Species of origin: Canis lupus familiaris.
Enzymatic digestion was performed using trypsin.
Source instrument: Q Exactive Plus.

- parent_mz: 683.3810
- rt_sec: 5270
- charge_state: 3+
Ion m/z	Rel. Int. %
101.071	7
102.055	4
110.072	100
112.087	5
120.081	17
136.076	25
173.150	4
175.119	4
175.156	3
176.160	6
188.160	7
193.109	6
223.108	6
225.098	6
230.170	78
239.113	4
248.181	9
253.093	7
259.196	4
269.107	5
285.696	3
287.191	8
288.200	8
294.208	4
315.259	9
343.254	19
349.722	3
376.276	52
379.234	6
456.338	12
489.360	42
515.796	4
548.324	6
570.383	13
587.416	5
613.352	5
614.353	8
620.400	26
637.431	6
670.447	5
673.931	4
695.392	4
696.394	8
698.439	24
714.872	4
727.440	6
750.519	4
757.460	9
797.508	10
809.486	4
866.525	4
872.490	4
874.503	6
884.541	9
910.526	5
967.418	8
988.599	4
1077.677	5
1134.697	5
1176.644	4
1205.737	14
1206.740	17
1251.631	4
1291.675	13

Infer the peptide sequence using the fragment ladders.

The precursor sits at m/z 683.3810 with charge 3+, so the neutral mass is 2047.121 Da.

The y series is read from the C-terminus and starts from water plus a proton (19.018):
y1 376.276: +357.258 = K(+229.16)
y2 489.360: +113.084 = L/I
y3 620.400: +131.040 = M
y4 757.460: +137.060 = H
y5 872.490: +115.030 = D
y(n) 1251.631: +379.141 = a gap, not read here
What is left from the last y ion to MH+: 796.50 = a gap, not read here

The b series goes from the N-terminus, and its starting value is a proton (1.007):
b1 343.254: +342.247 = L/I with the terminal +229.16
b2 456.338: +113.084 = L/I
b3 570.383: +114.045 = N
b4 698.439: +128.056 = Q
b5 797.508: +99.069 = V
b6 884.541: +87.033 = S
b8 1176.644: +292.103 = a gap (could be E + Y, in either order)
b9 1291.675: +115.031 = D

These steps get as far as [TMT6plex]-LLNQVS[gap 292.103]DHMLK[TMT6plex], leaving the gaps open. L is written for L/I.

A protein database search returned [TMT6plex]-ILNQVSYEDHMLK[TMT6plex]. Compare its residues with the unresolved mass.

- YE: calculated 292.106, observed 292.103
Calculated mass 2047.118 Da; observed 2047.121 Da.

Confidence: 99%
Marked peaks:
mz,ion
101.07,immonium Q
102.06,immonium E
110.07,immonium H
136.08,immonium Y
225.10,DH-CO internal
230.17,tag ion
253.09,DH internal
269.11,HM internal
315.26,a1
343.25,b1
376.28,y1
379.23,y4^2
456.34,b2
489.36,y2
570.38,b3
620.40,y3
670.45,a4
698.44,b4
714.87,b10^2
757.46,y4
797.51,b5
866.53,b6-H2O
872.49,y5
884.54,b6
1176.64,b8
1251.63,y8
1291.68,b9